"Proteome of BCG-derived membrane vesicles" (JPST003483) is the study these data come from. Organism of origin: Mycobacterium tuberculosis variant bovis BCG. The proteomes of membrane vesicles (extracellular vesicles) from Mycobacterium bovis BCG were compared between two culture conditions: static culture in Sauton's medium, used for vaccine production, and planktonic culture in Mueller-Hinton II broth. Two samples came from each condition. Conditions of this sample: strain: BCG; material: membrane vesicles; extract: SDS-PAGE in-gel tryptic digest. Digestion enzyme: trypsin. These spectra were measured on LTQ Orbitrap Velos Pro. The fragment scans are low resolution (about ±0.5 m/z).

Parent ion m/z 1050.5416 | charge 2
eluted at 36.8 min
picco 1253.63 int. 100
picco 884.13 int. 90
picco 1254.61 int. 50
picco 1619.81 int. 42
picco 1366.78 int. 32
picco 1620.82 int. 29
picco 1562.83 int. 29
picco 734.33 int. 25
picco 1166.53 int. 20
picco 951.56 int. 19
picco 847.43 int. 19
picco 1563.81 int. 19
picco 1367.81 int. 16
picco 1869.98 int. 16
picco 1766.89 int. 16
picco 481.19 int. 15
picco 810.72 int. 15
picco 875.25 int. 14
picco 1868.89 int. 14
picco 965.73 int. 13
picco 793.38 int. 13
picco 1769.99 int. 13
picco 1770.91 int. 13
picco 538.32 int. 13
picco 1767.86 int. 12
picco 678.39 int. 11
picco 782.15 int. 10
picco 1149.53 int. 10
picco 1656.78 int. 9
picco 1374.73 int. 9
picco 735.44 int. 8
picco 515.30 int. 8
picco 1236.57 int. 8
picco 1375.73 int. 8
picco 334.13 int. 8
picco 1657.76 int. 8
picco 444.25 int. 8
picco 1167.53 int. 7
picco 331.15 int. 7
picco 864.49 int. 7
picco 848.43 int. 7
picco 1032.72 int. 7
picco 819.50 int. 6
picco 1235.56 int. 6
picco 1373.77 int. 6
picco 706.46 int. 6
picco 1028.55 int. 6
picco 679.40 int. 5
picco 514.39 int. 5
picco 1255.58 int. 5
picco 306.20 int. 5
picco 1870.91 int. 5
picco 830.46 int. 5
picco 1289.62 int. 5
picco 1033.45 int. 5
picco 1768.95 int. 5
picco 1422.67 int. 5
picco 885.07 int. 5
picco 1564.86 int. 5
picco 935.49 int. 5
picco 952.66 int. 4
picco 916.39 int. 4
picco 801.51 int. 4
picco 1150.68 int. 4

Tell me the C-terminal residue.
R (arginine).

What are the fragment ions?
331.15 → y3 +VGR
444.25 → y4 +I
515.30 → y5 +A
678.39 → y6 +Y
793.38 → y7 +D
864.49 → y8 +A
951.56 → y9 +S
1166.53 → y11 +NT
1253.63 → y12 +S
1366.78 → y13 +I
1562.83 → y15 +PV
782.15 → y15++
1619.81 → y16 +G
810.72 → y16++
1766.89 → y17 +F
884.13 → y17++
965.73 → y18++ +Y
334.13 → b2 +(cam)-IY
481.19 → b3 +F
538.32 → b4 +G
734.33 → b6 +PV
847.43 → b7 +I
1149.53 → b10 +SNT
1236.57 → b11 +S
1422.67 → b13 +AD
1656.78 → b15 +YA
1769.99 → b16 +I
1868.89 → b17 +V
1235.56 → y12-H2O
801.51 → y16-H2O++
830.46 → b7-NH3
916.39 → b8-H2O
1289.62 → b12-H2O
306.20 → a2
706.46 → a6
819.50 → a7
679.40 → y6 M+1
735.44 → b6 M+1
848.43 → b7 M+1
952.66 → y9 M+1
1150.68 → b10 M+1
1167.53 → y11 M+1
1254.61 → y12 M+1
1367.81 → y13 M+1
1563.81 → y15 M+1
1620.82 → y16 M+1
1657.76 → b15 M+1
1767.86 → y17 M+1
1770.91 → b16 M+1
1869.98 → b17 M+1

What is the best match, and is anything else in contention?
(cam)-IYFGPVISNTSADYAIVGR (confidence 85%)

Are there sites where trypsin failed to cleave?
No missed sites.

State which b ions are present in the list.
b2, b3, b4, b6, b7, b10, b11, b13, b15, b16 and b17.

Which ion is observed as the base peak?
m/z 1253.63 is assigned as y12, that is, the last 12 residues (SNTSADYAIVGR), charge 1+.